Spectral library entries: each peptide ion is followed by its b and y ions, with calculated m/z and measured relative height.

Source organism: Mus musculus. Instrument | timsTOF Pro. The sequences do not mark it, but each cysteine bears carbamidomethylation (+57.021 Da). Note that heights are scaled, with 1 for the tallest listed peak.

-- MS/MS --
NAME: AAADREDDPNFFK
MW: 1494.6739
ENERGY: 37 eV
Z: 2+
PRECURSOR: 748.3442
ion at 555.293, 0.52 (y4)
ion at 652.345, 1.00 (y5)
ion at 729.316, 0.92 (b7)
ion at 844.343, 0.70 (b8)
ion at 941.396, 0.45 (b9)
ion at 1055.439, 0.31 (b10)

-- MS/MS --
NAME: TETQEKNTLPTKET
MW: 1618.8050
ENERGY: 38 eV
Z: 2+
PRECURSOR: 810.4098
ion at 332.145, 0.26 (b3)
ion at 377.203, 0.30 (y3)
ion at 460.204, 0.23 (b4)
ion at 478.251, 0.13 (y4)
ion at 575.304, 1.00 (y5)
ion at 589.246, 0.20 (b5)
ion at 688.388, 0.16 (y6)
ion at 717.341, 0.20 (b6)
ion at 789.435, 0.06 (y7)
ion at 831.384, 0.18 (b7)
ion at 903.478, 0.03 (y8)
ion at 932.432, 0.13 (b8)
ion at 1031.573, 0.03 (y9)
ion at 1045.516, 0.24 (b9)

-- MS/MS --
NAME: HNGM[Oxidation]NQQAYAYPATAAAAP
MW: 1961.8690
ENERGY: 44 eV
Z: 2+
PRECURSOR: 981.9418
ion at 329.182, 0.61 (y4)
ion at 501.267, 0.74 (y6)
ion at 570.209, 1.00 (b5)
ion at 669.357, 0.36 (y8)
ion at 698.267, 0.62 (b6)
ion at 826.326, 0.40 (b7)
ion at 832.420, 0.47 (y9)
ion at 897.363, 0.78 (b8)
ion at 903.457, 0.29 (y10)
ion at 1060.427, 0.56 (b9)

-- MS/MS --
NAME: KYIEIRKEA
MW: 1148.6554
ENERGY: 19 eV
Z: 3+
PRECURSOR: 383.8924
ion at 308.692, 0.57 (y5^2)
ion at 405.250, 0.57 (b3)
ion at 429.756, 0.61 (y7^2)
ion at 466.290, 0.31 (b7^2)
ion at 503.294, 0.28 (y4)
ion at 511.287, 1.00 (y8^2)
ion at 530.811, 0.24 (b8^2)
ion at 534.292, 0.57 (b4)
ion at 616.378, 0.42 (y5)
ion at 745.420, 0.53 (y6)
ion at 803.477, 0.24 (b6)
ion at 858.504, 0.25 (y7)

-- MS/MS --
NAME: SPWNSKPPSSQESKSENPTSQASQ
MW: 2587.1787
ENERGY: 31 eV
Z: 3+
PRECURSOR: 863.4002
ion at 433.204, 1.00 (y4)
ion at 520.236, 0.74 (y5)
ion at 632.294, 0.70 (y12^2)
ion at 700.341, 0.22 (b6)
ion at 718.337, 0.50 (y7)
ion at 770.873, 0.63 (b14^2)
ion at 832.380, 0.60 (y8)
ion at 935.932, 0.66 (b17^2)
ion at 1008.977, 0.55 (y19^2)
ion at 1034.982, 0.59 (b19^2)
ion at 1078.498, 0.42 (b20^2)

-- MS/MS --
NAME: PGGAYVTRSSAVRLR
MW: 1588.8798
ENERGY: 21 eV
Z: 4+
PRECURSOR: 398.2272
ion at 351.224, 0.76 (y6^2)
ion at 394.741, 0.47 (y7^2)
ion at 446.203, 0.77 (b5)
ion at 472.791, 0.37 (y8^2)
ion at 488.746, 0.53 (b10^2)
ion at 523.315, 0.78 (y9^2)
ion at 524.265, 0.55 (b11^2)
ion at 545.272, 0.26 (b6)
ion at 572.849, 1.00 (y10^2)
ion at 614.410, 0.33 (y5)
ion at 654.381, 0.61 (y11^2)
ion at 689.899, 0.43 (y12^2)
ion at 701.442, 0.46 (y6)

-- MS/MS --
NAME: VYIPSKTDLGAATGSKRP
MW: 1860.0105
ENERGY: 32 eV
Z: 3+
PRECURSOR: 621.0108
ion at 323.188, 0.31 (y6^2)
ion at 358.706, 0.16 (y7^2)
ion at 376.223, 0.18 (b3)
ion at 394.225, 0.17 (y8^2)
ion at 400.267, 0.13 (y3)
ion at 422.735, 0.15 (y9^2)
ion at 487.299, 0.23 (y4)
ion at 536.791, 0.22 (y11^2)
ion at 544.320, 0.15 (y5)
ion at 573.314, 0.16 (b11^2)
ion at 645.368, 0.27 (y6)
ion at 651.362, 0.18 (y13^2)
ion at 694.878, 0.22 (y14^2)
ion at 716.405, 0.18 (y7)
ion at 743.405, 1.00 (y15^2)
ion at 787.442, 0.17 (y8)
ion at 789.451, 0.15 (b7)
ion at 799.947, 0.34 (y16^2)
ion at 844.464, 0.30 (y9)
ion at 881.478, 0.08 (y17^2)
ion at 904.477, 0.12 (b8)
ion at 957.548, 0.11 (y10)
ion at 1072.575, 0.11 (y11)
ion at 1074.583, 0.11 (b10)

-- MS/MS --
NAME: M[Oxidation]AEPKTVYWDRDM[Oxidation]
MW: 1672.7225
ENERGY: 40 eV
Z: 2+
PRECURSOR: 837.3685
ion at 348.122, 1.00 (b3)
ion at 437.181, 0.32 (y3)
ion at 445.175, 0.57 (b4)
ion at 552.208, 0.49 (y4)
ion at 674.318, 0.56 (b6)
ion at 738.288, 0.64 (y5)
ion at 773.386, 0.49 (b7)
ion at 901.351, 0.77 (y6)
ion at 1000.419, 0.67 (y7)
ion at 1101.467, 0.70 (y8)

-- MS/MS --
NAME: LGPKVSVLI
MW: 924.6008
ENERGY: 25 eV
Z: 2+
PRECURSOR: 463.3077
ion at 396.261, 0.15 (b4)
ion at 495.329, 0.19 (b5)
ion at 582.361, 0.24 (b6)
ion at 681.429, 1.00 (b7)
ion at 794.513, 0.54 (b8)
ion at 812.524, 0.07 (y8)

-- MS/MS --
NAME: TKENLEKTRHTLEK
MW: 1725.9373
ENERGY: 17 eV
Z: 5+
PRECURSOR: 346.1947
ion at 389.239, 0.61 (y3)
ion at 442.751, 1.00 (y7^2)
ion at 473.235, 0.33 (b4)
ion at 506.799, 0.85 (y8^2)
ion at 571.320, 0.41 (y9^2)

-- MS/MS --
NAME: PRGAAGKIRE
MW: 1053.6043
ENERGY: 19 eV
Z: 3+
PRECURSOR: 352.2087
ion at 301.685, 0.49 (y5^2)
ion at 304.162, 0.45 (y2)
ion at 337.203, 0.72 (y6^2)
ion at 382.220, 0.18 (b4)
ion at 417.246, 1.00 (y3)
ion at 453.257, 0.18 (b5)
ion at 510.278, 0.39 (b6)
ion at 545.341, 0.41 (y4)
ion at 602.362, 0.22 (y5)
ion at 673.399, 0.55 (y6)

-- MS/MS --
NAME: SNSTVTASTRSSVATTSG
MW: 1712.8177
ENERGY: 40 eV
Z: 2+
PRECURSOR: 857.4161
ion at 365.167, 0.90 (y4)
ion at 390.162, 0.73 (b4)
ion at 436.204, 0.77 (y5)
ion at 489.230, 0.71 (b5)
ion at 535.272, 1.00 (y6)
ion at 590.278, 0.53 (b6)
ion at 622.304, 0.73 (y7)
ion at 661.315, 0.43 (b7)
ion at 709.336, 0.52 (y8)
ion at 865.437, 0.58 (y9)
ion at 966.485, 0.76 (y10)
ion at 1005.496, 0.72 (b10)
ion at 1053.517, 0.57 (y11)
ion at 1092.528, 0.54 (b11)

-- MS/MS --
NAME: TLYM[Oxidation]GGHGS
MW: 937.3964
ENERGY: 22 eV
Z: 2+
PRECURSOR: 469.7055
ion at 300.130, 0.43 (y3)
ion at 378.202, 0.06 (b3)
ion at 414.173, 0.20 (y5)
ion at 525.238, 0.21 (b4)
ion at 561.209, 0.71 (y6)
ion at 724.272, 1.00 (y7)
ion at 837.356, 0.28 (y8)

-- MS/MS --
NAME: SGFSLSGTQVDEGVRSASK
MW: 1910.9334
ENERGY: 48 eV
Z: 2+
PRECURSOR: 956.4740
ion at 379.161, 0.24 (b4)
ion at 392.214, 1.00 (y4)
ion at 492.245, 0.66 (b5)
ion at 548.315, 0.52 (y5)
ion at 579.277, 0.91 (b6)
ion at 636.299, 0.30 (b7)
ion at 647.383, 0.42 (y6)
ion at 704.405, 0.61 (y7)
ion at 737.346, 0.66 (b8)
ion at 833.448, 0.97 (y8)
ion at 865.405, 0.67 (b9)
ion at 948.474, 0.84 (y9)
ion at 1047.543, 0.23 (y10)
ion at 1079.500, 0.28 (b11)